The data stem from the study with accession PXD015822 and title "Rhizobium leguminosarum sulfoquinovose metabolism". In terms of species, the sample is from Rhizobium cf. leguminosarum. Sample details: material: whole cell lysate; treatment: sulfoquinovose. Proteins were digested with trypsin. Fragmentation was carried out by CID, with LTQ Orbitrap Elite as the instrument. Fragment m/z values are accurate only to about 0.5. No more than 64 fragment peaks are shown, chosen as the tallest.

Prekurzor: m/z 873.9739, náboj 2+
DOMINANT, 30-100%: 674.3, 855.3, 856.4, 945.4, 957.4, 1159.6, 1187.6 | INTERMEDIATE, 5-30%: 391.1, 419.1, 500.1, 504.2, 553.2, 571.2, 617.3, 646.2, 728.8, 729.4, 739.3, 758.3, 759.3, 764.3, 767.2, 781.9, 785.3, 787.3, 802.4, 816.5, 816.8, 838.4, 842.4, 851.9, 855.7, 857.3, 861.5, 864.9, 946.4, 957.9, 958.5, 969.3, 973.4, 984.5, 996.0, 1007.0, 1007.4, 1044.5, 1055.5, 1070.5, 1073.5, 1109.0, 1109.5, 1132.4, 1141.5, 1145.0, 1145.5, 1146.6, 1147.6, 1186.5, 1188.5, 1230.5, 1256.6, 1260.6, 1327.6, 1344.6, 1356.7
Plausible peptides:
#1 LAFANADVASIGLLSER - 99%
Chemical formula: C77H127N21O25
Calculated monoisotopic mass: 1745.9312 Da
Matched intensity: 52%
Backbone bonds with an ion: 11 of 16
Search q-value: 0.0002
Measured neutral mass: 1745.933 Da
Stretches of unproven order: L1-A2, F3-A4, A9-S10, S15-R17
Assigned peaks:
* 391.1 = y3
* 504.2 = y4
* 617.3 = y5
* 674.3 = y6
* 787.3 = y7
* 945.4 = y9
* 1044.5 = y10
* 1159.6 = y11
* 1230.5 = y12
* 1344.6 = y13
* 781.9 = y15^2+
* 802.4 = b8
* 1073.5 = b11
* 1356.7 = b14
* 1141.5 = y11-H2O
* 1327.6 = y13-NH3
* 571.2 = b6-NH3
* 785.3 = b8-NH3
* 855.3 = b9-H2O
* 856.4 = b9-NH3
* 1055.5 = b11-H2O
* 864.9 = precursor-H2O^2+
* 857.3 = b9-NH3 isotope
* 946.4 = y9 isotope